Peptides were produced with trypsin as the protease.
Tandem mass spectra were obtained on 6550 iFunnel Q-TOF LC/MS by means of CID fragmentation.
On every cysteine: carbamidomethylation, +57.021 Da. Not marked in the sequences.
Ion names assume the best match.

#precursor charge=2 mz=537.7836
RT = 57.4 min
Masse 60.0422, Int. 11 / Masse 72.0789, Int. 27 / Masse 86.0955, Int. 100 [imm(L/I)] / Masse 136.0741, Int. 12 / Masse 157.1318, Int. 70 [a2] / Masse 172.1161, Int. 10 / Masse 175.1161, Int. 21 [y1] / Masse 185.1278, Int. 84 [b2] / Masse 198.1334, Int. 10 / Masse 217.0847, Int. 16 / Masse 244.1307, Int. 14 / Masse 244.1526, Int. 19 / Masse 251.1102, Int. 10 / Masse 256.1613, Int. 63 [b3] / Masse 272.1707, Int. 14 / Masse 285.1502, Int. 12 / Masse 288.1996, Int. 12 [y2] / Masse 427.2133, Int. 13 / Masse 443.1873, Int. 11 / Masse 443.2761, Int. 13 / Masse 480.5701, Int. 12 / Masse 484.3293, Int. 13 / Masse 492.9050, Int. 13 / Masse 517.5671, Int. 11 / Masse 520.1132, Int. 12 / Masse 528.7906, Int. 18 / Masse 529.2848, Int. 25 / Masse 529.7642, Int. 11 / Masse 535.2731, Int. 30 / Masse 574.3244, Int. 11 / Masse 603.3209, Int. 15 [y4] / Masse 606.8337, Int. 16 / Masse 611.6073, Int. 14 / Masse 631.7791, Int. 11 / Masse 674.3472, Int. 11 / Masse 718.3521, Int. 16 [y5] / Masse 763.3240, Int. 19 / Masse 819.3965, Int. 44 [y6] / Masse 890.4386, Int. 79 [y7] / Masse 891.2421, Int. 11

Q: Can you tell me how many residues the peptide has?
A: A total of 9 residues.

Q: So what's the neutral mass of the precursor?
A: 1073.553 Da = 2 × (m/z − 1.00728).

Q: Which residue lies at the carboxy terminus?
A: R, arginine.

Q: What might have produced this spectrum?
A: ALATDEWLR 0.99

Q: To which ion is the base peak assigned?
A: m/z 86.0955 is due to imm(L/I), that is, the immonium ion of leucine or isoleucine.